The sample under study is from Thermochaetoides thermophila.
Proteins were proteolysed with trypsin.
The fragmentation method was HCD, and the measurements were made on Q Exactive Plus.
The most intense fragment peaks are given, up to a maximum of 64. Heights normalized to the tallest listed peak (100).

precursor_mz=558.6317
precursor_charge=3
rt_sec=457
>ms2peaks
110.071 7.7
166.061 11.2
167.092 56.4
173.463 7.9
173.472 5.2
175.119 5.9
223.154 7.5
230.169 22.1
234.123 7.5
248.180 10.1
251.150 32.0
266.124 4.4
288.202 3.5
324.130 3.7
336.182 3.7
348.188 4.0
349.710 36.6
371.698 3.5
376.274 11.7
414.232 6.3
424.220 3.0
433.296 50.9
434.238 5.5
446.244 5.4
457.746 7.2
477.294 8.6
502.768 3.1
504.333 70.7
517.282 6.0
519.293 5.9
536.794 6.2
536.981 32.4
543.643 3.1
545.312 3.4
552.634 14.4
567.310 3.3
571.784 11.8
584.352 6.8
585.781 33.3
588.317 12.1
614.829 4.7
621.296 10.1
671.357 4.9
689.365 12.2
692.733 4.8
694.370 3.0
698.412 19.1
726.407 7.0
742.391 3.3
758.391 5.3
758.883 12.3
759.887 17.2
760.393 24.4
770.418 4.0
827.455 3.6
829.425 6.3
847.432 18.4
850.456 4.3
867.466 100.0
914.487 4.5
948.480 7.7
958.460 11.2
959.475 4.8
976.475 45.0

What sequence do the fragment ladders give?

Precursor (3+) at m/z 558.6317: neutral mass 1672.873 Da.

y series, C-terminal residue first, counted from water plus a proton (19.018):
y1 376.274: +357.256 = K(+229.16)
y2 433.296: +57.022 = G
y3 504.333: +71.037 = A
y4 698.412: +194.079 = H(+57.02)
y5 827.455: +129.043 = E
y6 914.487: +87.032 = S
Difference between MH+ and the last y ion: 759.39 = residues not identified by this step

From the N-terminus, the b series, with one proton (1.007) as its origin:
b2 446.244: +445.237 = tentatively D + T, or E + S, after taking off the terminal +229.16, order unknown
b3 517.282: +71.038 = A
b4 588.317: +71.035 = A
b5 689.365: +101.048 = T
b7 847.432: +158.067 = tentatively A + S, or G + T, order unknown
b8 976.475: +129.043 = E

Joining the ladders at b 689.365 and y 914.487: 71.04 = A

The steps fix <gap 445.237>AATASEH(+57.02)AGK(+229.16), where a mass stands for residues that they leave open.

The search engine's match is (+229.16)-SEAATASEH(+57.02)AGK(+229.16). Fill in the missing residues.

- (+229.16)-SE: calculated 445.238, observed 445.237
Calculated mass 1672.879 Da; observed 1672.873 Da.

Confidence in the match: 90%
Annotation: 110.071 is imm H, 230.169 is intact tag, 266.124 is int(H(+57.02)A), 324.130 is int(EH(+57.02)), 349.710 is y4++, 376.274 is y1, 414.232 is y5++, 433.296 is y2, 446.244 is b2, 457.746 is y6++, 504.333 is y3, 517.282 is b3, 585.781 is b9++, 588.317 is b4, 614.829 is y10++, 621.296 is b10++, 671.357 is b5-H2O, 689.365 is b5, 698.412 is y4, 742.391 is b6-H2O, 827.455 is y5, 829.425 is b7-H2O, 847.432 is b7, 914.487 is y6, 948.480 is a8, 958.460 is b8-H2O, 976.475 is b8